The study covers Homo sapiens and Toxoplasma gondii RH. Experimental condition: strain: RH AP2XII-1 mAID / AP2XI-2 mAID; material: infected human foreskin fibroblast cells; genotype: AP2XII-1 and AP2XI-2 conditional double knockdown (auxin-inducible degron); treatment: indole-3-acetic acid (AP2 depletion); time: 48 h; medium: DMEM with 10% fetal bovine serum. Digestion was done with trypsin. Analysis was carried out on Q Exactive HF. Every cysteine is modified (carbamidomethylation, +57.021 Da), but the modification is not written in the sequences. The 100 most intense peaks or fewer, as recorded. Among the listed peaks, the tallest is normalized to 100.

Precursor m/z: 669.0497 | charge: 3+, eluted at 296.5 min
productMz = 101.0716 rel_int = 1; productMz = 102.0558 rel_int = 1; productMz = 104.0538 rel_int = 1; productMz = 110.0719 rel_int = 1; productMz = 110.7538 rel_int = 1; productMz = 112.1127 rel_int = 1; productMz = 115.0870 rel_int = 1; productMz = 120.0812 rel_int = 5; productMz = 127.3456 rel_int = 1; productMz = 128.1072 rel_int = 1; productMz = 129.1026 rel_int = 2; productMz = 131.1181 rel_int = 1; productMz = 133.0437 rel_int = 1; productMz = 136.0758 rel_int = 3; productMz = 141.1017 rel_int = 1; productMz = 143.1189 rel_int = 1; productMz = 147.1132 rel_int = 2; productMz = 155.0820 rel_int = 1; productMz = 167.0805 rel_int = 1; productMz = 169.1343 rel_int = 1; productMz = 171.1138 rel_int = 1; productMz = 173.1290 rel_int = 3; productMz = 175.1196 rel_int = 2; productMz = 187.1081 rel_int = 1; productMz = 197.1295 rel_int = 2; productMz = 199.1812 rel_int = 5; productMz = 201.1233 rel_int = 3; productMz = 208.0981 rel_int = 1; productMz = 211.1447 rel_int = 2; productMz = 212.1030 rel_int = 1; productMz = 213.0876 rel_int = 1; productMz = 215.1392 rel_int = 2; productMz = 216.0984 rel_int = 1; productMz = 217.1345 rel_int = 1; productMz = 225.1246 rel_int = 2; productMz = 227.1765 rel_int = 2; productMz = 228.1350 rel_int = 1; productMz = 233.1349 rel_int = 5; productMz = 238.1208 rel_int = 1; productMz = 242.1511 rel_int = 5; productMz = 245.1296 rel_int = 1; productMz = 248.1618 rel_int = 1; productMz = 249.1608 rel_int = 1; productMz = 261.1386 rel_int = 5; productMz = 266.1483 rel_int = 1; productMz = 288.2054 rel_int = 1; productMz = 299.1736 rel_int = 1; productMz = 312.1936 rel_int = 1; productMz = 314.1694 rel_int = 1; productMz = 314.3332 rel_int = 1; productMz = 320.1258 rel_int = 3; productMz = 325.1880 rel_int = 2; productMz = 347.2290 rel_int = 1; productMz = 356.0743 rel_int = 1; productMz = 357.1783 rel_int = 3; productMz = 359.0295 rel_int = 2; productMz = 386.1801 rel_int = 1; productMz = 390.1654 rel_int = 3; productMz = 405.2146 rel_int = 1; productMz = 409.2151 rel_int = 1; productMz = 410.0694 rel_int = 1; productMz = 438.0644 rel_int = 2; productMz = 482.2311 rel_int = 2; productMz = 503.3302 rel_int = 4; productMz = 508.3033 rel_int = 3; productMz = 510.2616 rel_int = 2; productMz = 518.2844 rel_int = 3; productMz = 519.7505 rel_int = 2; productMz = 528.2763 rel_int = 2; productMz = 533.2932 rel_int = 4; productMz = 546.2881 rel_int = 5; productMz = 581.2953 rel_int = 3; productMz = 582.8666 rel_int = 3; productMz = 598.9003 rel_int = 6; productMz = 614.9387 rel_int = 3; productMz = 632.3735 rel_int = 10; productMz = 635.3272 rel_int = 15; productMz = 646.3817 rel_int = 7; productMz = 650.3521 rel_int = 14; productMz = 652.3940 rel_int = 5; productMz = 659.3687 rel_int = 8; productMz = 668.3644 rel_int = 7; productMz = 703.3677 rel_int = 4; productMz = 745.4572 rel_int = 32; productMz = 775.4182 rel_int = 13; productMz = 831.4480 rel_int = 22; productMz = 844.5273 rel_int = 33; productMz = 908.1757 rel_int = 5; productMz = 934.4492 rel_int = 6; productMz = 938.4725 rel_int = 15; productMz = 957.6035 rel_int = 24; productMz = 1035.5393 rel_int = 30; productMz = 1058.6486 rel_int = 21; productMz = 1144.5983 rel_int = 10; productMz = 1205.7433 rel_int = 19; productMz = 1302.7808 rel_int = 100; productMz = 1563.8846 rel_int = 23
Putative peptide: IQTVSSSPFTLVLESLRK
Confidence: firm, 99%
Modified residues: none
Formula: C90H153N23O28
Bond coverage: 11 of 17
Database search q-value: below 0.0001
Source protein: DNA-directed RNA polymerase II RPB11A (TGRH88_054750, A0A7J6JWY0)
Species: Toxoplasma gondii
Order not fixed by the main ion series: I1-Q2, T3-V4, S15-R17
What each peak is:
- Q immonium, 101.0716
- E immonium, 102.0558
- F immonium, 120.0812
- y1-H2O, 129.1026
- y1, 147.1132
- int. TV-CO, 173.1290
- int. VS, 187.1081
- int. TL-H2O, 197.1295
- int. TV, 201.1233
- int. TL, 215.1392
- int. PF-CO, 217.1345
- b2-NH3, 225.1246
- b2, 242.1511
- int. PF, 245.1296
- b3-H2O, 325.1880
- y4, 503.3302
- y5, 632.3735
- b7, 703.3677
- y6, 745.4572
- y7, 844.5273
- y8, 957.6035
- y9, 1058.6486
- b11-NH3, 1144.5983
- y10, 1205.7433
- y11, 1302.7808
- y14, 1563.8846
Probable second peptide in the scan: LIFGDLPLTPYELGEVTK (3+), giving b2 227.1765, y2 248.1618, y3 347.2290, y5 533.2932, y6 646.3817, y7 775.4182, y9 1035.5393